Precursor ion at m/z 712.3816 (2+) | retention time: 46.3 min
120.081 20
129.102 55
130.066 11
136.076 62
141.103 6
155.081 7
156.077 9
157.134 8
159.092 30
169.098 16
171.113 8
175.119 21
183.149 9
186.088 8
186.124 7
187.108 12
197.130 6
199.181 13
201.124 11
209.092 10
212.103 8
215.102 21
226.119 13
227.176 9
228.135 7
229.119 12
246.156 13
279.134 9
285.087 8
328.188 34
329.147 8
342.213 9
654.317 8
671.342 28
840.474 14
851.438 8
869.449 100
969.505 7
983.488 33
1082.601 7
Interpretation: VDLLNPTPQAEAR, 99%
Mods: none | Theoretical neutral mass: 1422.7467 Da | Error: +1.4 ppm | Intensity explained: 52% | Backbone bonds with an ion: 7 of 12 | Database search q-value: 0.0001 | Observed mass: 1422.749 Da | Order taken from the database: V1-D2, P6-T7, P8-E11
Fragment ions:
120.081 20 ?
129.102 55 ?
130.066 11 ?
136.076 62 ?
141.103 6 ?
155.081 7 ?
156.077 9 ?
157.134 8 ?
159.092 30 ?
169.098 16 ?
171.113 8 ?
175.119 21 y1
183.149 9 ?
186.088 8 ?
186.124 7 ?
187.108 12 a2
197.130 6 ?
199.181 13 int LL-CO
201.124 11 int DL-CO
209.092 10 ?
212.103 8 int NP
215.102 21 b2
226.119 13 int PQ
227.176 9 int LL
228.135 7 int LN
229.119 12 int DL
246.156 13 y2
279.134 9 ?
285.087 8 ?
328.188 34 b3
329.147 8 int QAE
342.213 9 ?
654.317 8 y6-NH3
671.342 28 y6
840.474 14 ?
851.438 8 y8-H2O
869.449 100 y8
969.505 7 ?
983.488 33 y9
1082.601 7 ?

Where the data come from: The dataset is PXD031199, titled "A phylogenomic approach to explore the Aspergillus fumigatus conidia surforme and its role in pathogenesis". Experimental condition: material: conidial surface peptides (trypsin shaving); medium: potato dextrose agar. The protease used was trypsin. Data were collected on Q Exactive HF.